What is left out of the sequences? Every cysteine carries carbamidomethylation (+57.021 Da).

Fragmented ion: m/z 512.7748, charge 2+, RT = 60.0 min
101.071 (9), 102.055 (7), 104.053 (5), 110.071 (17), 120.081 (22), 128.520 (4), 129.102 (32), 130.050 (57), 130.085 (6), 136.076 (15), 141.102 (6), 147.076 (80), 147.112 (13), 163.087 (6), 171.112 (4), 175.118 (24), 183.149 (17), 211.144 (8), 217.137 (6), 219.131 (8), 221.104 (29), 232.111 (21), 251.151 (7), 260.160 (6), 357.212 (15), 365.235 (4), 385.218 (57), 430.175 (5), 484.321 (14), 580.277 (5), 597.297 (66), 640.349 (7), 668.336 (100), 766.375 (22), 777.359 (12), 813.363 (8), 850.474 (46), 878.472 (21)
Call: RLDPDAPLQ
Assignment confidence: 99%
Precursor mass error: +0.1 ppm
Matched intensity: 62%
Order not shown by the fragments: R1-D3, P4-D5
Assignments:
147.076: y1
260.160: y2
357.212: y3
385.218: b3
597.297: b5
668.336: b6
878.472: b8
130.050: y1-NH3
580.277: b5-NH3
850.474: a8
183.149: internal PL-CO
211.144: internal PL
101.071: Q immonium

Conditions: Enzyme used for proteolysis: trypsin. Instrument used: Q Exactive.